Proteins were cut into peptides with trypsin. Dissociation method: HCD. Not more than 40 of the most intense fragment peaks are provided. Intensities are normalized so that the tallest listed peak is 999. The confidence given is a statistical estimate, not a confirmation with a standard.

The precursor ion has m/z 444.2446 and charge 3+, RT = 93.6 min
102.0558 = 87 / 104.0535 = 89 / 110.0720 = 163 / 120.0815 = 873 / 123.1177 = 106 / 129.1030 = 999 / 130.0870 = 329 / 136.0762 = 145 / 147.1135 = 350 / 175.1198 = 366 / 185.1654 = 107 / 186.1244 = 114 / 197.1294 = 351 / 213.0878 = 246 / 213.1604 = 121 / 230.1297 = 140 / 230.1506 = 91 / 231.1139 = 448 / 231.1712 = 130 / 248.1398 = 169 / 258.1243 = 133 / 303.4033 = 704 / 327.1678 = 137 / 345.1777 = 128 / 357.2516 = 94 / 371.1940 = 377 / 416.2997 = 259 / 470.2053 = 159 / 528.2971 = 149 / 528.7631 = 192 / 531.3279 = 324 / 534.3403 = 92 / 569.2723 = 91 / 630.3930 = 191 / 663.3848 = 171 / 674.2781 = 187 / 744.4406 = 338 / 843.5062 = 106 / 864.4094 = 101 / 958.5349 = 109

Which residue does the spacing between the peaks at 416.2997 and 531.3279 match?
The peaks are 115.0282 apart, matching aspartate (D) with residue mass 115.0269.

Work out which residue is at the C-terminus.
Arginine, written R.

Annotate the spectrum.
[(175.1198, "y1 +R"), (416.2997, "y3 +KL"), (531.3279, "y4 +D"), (630.3930, "y5 +V"), (744.4406, "y6 +N"), (843.5062, "y7 +V"), (958.5349, "y8 +D"), (528.2971, "y9²⁺ +P"), (258.1243, "b2-H2O"), (470.2053, "b4-H2O"), (569.2723, "b5-H2O"), (248.1398, "a2"), (120.0815, "immonium F")]

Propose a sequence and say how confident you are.
QFPDVNVDKLR, probability 99%

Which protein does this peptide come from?
Large ribosomal subunit protein uL29m (mRpL47, Q8T3V6), residues 246 to 256.

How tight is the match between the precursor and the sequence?
The calculated m/z comes out at 444.2420, for an error of +5.9 ppm.

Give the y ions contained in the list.
y1, y3, y4, y5, y6, y7, y8 and y9.